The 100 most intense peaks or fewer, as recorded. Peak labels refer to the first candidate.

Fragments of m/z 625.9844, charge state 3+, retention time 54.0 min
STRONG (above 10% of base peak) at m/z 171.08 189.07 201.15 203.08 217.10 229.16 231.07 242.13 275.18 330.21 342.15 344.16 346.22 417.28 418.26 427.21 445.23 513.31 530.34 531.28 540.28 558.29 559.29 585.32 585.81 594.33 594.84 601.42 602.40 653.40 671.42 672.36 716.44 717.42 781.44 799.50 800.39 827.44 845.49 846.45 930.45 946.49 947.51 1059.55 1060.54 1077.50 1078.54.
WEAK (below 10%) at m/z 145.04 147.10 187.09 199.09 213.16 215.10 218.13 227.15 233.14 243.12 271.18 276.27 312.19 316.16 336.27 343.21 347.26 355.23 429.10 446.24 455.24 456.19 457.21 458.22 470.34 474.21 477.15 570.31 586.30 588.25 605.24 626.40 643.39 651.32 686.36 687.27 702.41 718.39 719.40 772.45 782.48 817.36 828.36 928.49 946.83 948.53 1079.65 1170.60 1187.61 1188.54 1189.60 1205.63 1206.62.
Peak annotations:
147.10 y1
275.18 y3
346.22 y4
417.28 y5
530.34 y6
601.42 y7
716.44 y8
845.49 y9
946.49 y10
1077.50 y11
1205.63 y12
217.10 b2
330.21 b3
445.23 b4
558.29 b5
671.42 b6
799.50 b7
930.45 b8
201.15 y2-NH3
513.31 y6-NH3
827.44 y9-H2O
928.49 y10-H2O
1059.55 y11-H2O
1187.61 y12-H2O
594.33 y12-H2O++
199.09 b2-H2O
312.19 b3-H2O
427.21 b4-H2O
540.28 b5-H2O
653.40 b6-H2O
781.44 b7-H2O
189.07 a2
643.39 a6
418.26 y5 isotope
446.24 b4 isotope
531.28 y6 isotope
559.29 b5 isotope
602.40 y7 isotope
672.36 b6 isotope
717.42 y8 isotope
800.39 b7 isotope
828.36 y9-H2O isotope
846.45 y9 isotope
1060.54 y11-H2O isotope
1078.54 y11 isotope
1206.62 y12 isotope
Matches: {"TDLDILQMTEDAIAAGAK": "99%"}
Elemental formula: C79H134N20O30S
Monoisotopic mass: 1874.9295 Da
Error: +1.0 ppm
Matched intensity: 71%
Backbone bonds with an ion: 15 of 17
Source protein: 2-amino-3,7-dideoxy-D-threo-hept-6-ulosonate synthase (aroA', A9A236)
Residues: 204-221
Order taken from the database: T1-D2, G16-A17

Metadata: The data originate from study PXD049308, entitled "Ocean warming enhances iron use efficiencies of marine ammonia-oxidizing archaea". Taxonomy: Nitrosopumilus maritimus SCM1. Conditions of this sample: strain: SCM1; material: whole cells; medium: trace metal clean medium with 1 mM ammonia. The digestion used trypsin. Mass spectrometer used: Orbitrap Fusion. Expect fragment mass errors of up to 0.5 m/z.